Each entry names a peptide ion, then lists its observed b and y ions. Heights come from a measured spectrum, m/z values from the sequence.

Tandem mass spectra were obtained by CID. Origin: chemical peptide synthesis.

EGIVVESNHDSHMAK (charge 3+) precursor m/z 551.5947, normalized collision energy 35
[
{175.0988, 1} = y3²⁺
{187.0713, 1} = b2
{218.1499, 1} = y2
{243.6283, 1} = y4²⁺
{287.1443, 1} = y5²⁺
{300.1554, 1} = b3
{344.6578, 1} = y6²⁺
{349.1904, 1} = y3
{399.2238, 1} = b4
{413.1872, 1} = y7²⁺
{470.2087, 2} = y8²⁺
{486.2493, 1} = y4
{498.2922, 1} = b5
{513.7247, 12} = y9²⁺
{540.7515, 1} = b10²⁺
{573.2814, 1} = y5
{578.2460, 70} = y10²⁺
{584.2675, 1} = b11²⁺
{627.7802, 100} = y11²⁺
{652.7969, 1} = b12²⁺
{677.3145, 27} = y12²⁺
{688.3083, 1} = y6
{714.3668, 1} = b7
{718.3171, 1} = b13²⁺
{733.8564, 3} = y13²⁺
{753.8357, 1} = b14²⁺
{825.3672, 1} = y7
{1155.4847, 1} = y10
]

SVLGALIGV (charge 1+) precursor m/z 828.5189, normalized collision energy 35
[
{288.1918, 1} = y3
{300.1918, 1} = b3
{357.2133, 1} = b4
{401.2758, 4} = y4
{428.2504, 6} = b5
{472.3130, 1} = y5
{529.3344, 3} = y6
{541.3344, 54} = b6
{642.4185, 18} = y7
{654.4185, 100} = b7
{711.4399, 34} = b8
{741.4869, 1} = y8
]

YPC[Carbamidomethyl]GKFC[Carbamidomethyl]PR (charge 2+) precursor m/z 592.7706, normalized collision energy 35
[
{175.1190, 1} = y1
{261.1234, 4} = b2
{272.1717, 5} = y2
{290.1390, 1} = y4²⁺
{354.1865, 2} = y5²⁺
{377.1731, 1} = b6²⁺
{382.6972, 1} = y6²⁺
{421.1540, 13} = b3
{432.2024, 10} = y3
{457.1884, 2} = b7²⁺
{462.7126, 64} = y7²⁺
{478.1755, 3} = b4
{511.2390, 100} = y8²⁺
{579.2708, 29} = y4
{606.2704, 7} = b5
{707.3657, 8} = y5
{753.3389, 2} = b6
{764.3872, 38} = y6
{913.3695, 4} = b7
{924.4178, 28} = y7
{1010.4222, 1} = b8
{1021.4706, 2} = y8
]

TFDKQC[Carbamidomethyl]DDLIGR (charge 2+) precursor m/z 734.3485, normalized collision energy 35
[
{232.1404, 13} = y2
{249.1234, 7} = b2
{345.2245, 9} = y3
{364.1503, 12} = b3
{424.7002, 1} = y7²⁺
{448.1844, 1} = b7²⁺
{458.3085, 56} = y4
{488.7295, 4} = y8²⁺
{492.2453, 11} = b4
{552.7770, 79} = y9²⁺
{562.2399, 2} = b9²⁺
{573.3355, 70} = y5
{610.2904, 92} = y10²⁺
{618.7819, 1} = b10²⁺
{620.3038, 39} = b5
{647.2926, 7} = b11²⁺
{683.8246, 39} = y11²⁺
{688.3624, 31} = y6
{780.3345, 8} = b6
{848.3931, 99} = y7
{895.3615, 45} = b7
{976.4517, 100} = y8
{1010.3884, 37} = b8
{1104.5466, 14} = y9
{1123.4724, 8} = b9
{1219.5736, 30} = y10
{1236.5565, 19} = b10
{1293.5780, 6} = b11
]

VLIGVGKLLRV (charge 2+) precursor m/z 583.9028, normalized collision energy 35
[
{213.1598, 11} = b2
{274.1874, 4} = y2
{314.7289, 1} = y5²⁺
{326.2438, 2} = b3
{334.2287, 1} = b7²⁺
{343.2396, 3} = y6²⁺
{383.2653, 9} = b4
{387.2714, 8} = y3
{392.7738, 4} = y7²⁺
{421.2845, 29} = y8²⁺
{447.3128, 1} = b9²⁺
{477.8266, 100} = y9²⁺
{482.3337, 6} = b5
{500.3555, 18} = y4
{525.3633, 33} = b10²⁺
{534.3686, 64} = y10²⁺
{539.3552, 2} = b6
{628.4504, 10} = y5
{667.4501, 2} = b7
{685.4719, 63} = y6
{780.5342, 4} = b8
{784.5403, 12} = y7
{841.5618, 48} = y8
{893.6182, 2} = b9
{954.6459, 25} = y9
{1049.7194, 1} = b10
{1067.7300, 1} = y10
]

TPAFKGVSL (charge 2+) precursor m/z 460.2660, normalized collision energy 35
[
{132.1019, 1} = y1
{199.1077, 14} = b2
{219.1339, 16} = y2
{252.1630, 4} = y5²⁺
{270.1448, 7} = b3
{273.1577, 1} = b5²⁺
{301.6685, 1} = b6²⁺
{318.2024, 1} = y3
{351.2027, 1} = b7²⁺
{361.2158, 3} = y7²⁺
{375.2238, 1} = y4
{394.7187, 7} = b8²⁺
{409.7422, 100} = y8²⁺
{417.2133, 3} = b4
{503.3188, 13} = y5
{545.3082, 2} = b5
{602.3297, 1} = b6
{650.3872, 23} = y6
{701.3981, 20} = b7
{721.4243, 50} = y7
{788.4301, 9} = b8
{818.4771, 5} = y8
]

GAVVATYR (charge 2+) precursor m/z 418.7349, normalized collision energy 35
[
{129.0659, 2} = b2
{175.1190, 3} = y1
{228.1343, 38} = b3
{305.1714, 2} = y5²⁺
{327.2027, 55} = b4
{338.1823, 13} = y2
{354.7056, 44} = y6²⁺
{390.2242, 2} = y7²⁺
{398.2398, 30} = b5
{439.2299, 40} = y3
{499.2875, 10} = b6
{510.2671, 100} = y4
{609.3355, 67} = y5
{662.3508, 1} = b7
{708.4039, 6} = y6
{779.4410, 1} = y7
]